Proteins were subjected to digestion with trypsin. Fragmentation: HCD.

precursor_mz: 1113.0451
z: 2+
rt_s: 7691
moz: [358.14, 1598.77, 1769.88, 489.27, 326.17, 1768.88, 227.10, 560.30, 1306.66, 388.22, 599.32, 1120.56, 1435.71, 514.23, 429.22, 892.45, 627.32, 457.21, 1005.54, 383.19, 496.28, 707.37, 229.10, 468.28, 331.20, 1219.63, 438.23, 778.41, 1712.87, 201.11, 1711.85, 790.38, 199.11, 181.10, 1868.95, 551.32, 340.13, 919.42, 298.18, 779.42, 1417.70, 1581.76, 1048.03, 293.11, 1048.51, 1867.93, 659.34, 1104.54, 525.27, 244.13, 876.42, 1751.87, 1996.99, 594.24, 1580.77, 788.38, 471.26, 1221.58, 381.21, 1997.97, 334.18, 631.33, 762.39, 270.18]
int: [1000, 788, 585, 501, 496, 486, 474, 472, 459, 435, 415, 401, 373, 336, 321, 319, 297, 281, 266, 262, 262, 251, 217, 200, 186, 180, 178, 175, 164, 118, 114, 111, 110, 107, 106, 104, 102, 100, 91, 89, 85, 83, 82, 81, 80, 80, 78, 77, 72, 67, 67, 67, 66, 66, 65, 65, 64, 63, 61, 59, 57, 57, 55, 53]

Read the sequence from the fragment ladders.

The precursor at m/z 1113.0451, charge 2+, has a neutral mass of 2224.076 Da.

y ions, from the C-terminus, starting at water plus a proton (19.018):
y? 331.20: +312.18 = residues left unassigned
y? 388.22: +57.02 = G
y? 489.27: +101.05 = T
y? 560.30: +71.03 = A
y? 707.37: +147.07 = F
y? 778.41: +71.04 = A
y? 892.45: +114.04 = N
y? 1005.54: +113.09 = L/I
y? 1120.56: +115.02 = D
y? 1219.63: +99.07 = V
y? 1306.66: +87.03 = S
y? 1435.71: +129.05 = E
y? 1598.77: +163.06 = Y
y? 1711.85: +113.08 = L/I
y? 1768.88: +57.03 = G
y? 1996.99: +228.11 = possibly D + L/I, or E + V, or M + P (order not shown)
The gap from the last y ion to the whole peptide (MH+) is 228.09, which corresponds to possibly D + L/I, or E + V, or M + P, or N + N (order not shown)

b ions read from the N-terminal end; the starting point is a proton (1.007):
b2 229.10: +228.09 = possibly D + L/I, or E + V, or M + P, or N + N (order not shown)
b3 358.14: +129.04 = E
b4 457.21: +99.07 = V
b5 514.23: +57.02 = G
b6 627.32: +113.09 = L/I
b7 790.38: +163.06 = Y
b8 919.42: +129.04 = E

Together the steps give (228.09 Da)EVGLYESVDLNAFATG(312.18 Da), with each open stretch written as its mass. Each L may be isoleucine.

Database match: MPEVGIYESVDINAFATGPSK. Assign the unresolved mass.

228.09 Da is MP, whose residues add up to 228.093.
312.18 Da is PSK, whose residues add up to 312.180.
Whole peptide: calculated 2224.072 Da, measured 2224.076.

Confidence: 99%
Peaks accounted for: y3 331.20, y4 388.22, y5 489.27, y6 560.30, y7 707.37, y8 778.41, y9 892.45, y10 1005.54, y11 1120.56, y12 1219.63, y13 1306.66, y14 1435.71, y15 1598.77, y16 1711.85, y17 1768.88, y19 1996.99, b2 229.10, b3 358.14, b4 457.21, b5 514.23, b6 627.32, b7 790.38, b8 919.42, y5-H2O 471.26, y14-H2O 1417.70, b3-H2O 340.13, a2 201.11, a4 429.22, a6 599.32, a7 762.39, precursor-NH3++ 1104.54, internal-PE-CO 199.11, internal-PE 227.10, internal-VGI 270.18, internal-YE 293.11, internal-PEV 326.17, internal-GIY 334.18, internal-PEVG 383.19, internal-PEVGI 496.28, internal-PEVGIY 659.34, y16 iso1 1712.87, y17 iso1 1769.88